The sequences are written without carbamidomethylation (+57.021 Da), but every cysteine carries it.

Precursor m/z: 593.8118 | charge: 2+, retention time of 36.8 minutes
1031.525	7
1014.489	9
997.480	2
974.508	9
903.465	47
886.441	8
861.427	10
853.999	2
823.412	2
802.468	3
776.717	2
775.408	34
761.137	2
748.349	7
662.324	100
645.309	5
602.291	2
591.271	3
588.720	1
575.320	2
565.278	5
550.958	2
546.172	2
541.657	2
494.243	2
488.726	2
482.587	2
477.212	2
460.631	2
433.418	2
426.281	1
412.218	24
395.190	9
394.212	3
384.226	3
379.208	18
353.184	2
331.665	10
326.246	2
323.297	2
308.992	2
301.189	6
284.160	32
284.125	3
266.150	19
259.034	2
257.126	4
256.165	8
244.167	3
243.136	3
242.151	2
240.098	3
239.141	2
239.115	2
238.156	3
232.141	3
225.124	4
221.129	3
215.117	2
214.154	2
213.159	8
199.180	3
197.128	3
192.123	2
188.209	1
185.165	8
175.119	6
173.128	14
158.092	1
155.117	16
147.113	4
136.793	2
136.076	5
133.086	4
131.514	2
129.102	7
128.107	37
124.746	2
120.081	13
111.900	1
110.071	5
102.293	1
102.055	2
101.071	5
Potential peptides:
  (+42.01)-LQQLPADFGR (99%)
PTMs: acetylation on the N-terminus; Precursor mass error: -4.4 ppm; Cleavages seen: 7 of 9; Source protein: Leucine-rich repeat-containing protein 59 (LRRC59, Q96AG4); Residues: 74-83; Neutral mass: 1185.609 Da
Identified fragments:
101.071,imm(Q)
120.081,imm(F)
128.107,a1
158.092,y1-NH3
175.119,y1
214.154,QL-CO internal
232.141,y2
242.151,QL internal
256.165,a2
257.126,QQ internal
266.150,b2-H2O
284.125,PAD internal
284.160,b2
331.665,y6^2+
379.208,y3
384.226,a3
394.212,b3-H2O
395.190,b3-NH3
412.218,b3
477.212,y4-NH3
662.324,y6
775.408,y7
886.441,y8-NH3
903.465,y8
1014.489,y9-NH3
1031.525,y9

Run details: Sampled organism(s): Homo sapiens. Digestion: trypsin. MS2 fragmentation method: HCD.